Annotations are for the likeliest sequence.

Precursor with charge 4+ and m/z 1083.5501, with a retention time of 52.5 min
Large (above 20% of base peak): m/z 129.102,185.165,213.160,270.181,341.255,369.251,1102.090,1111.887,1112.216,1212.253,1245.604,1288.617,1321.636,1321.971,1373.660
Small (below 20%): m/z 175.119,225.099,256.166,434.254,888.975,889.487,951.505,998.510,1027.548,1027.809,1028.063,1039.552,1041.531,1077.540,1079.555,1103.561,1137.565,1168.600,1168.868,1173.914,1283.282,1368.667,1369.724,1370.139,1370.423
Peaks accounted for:
m/z 175.119: y1+
m/z 434.254: y3+
m/z 951.505: y8+
m/z 1137.565: y10+
m/z 888.975: y16++
m/z 1102.090: y20++
m/z 1079.555: y30+++
m/z 1111.887: y31+++
m/z 1173.914: y32+++
m/z 1245.604: y34+++
m/z 1288.617: y35+++
m/z 1321.636: y36+++
m/z 1373.660: y38+++
m/z 213.160: b2+
m/z 270.181: b3+
m/z 369.251: b4+
m/z 998.510: b19-H2O++
m/z 185.165: a2+
m/z 341.255: a4+
m/z 256.166: internal-VGV
m/z 1112.216: y31+++ isotope
m/z 1321.971: y36+++ isotope
Candidate peptides:
1. IVGVVETNWPDEARSFAAADPLTDKIGQNVADFLAADMKR [good]
Error: +0.5 ppm
Bond coverage: 14 of 39
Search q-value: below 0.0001
Protein: Succinate CoA transferase (Amuc_0206, B2UMA1)
Protein's organism: Akkermansia muciniphila
Neutral mass: 4330.171 Da

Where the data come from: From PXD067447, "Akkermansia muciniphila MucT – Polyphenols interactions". Sample source (organism): Akkermansia muciniphila ATCC BAA-835. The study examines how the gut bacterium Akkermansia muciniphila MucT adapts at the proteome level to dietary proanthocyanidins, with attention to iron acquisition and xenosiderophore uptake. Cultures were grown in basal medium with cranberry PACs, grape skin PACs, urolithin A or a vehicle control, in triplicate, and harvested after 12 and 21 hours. Recorded for this sample: strain: MucT (ATCC BAA-835); material: cells; medium: basal medium; treatment: vehicle control; time: 12 h. Enzyme used for proteolysis: trypsin. Instrument = Orbitrap Exploris 480; fragmentation = HCD.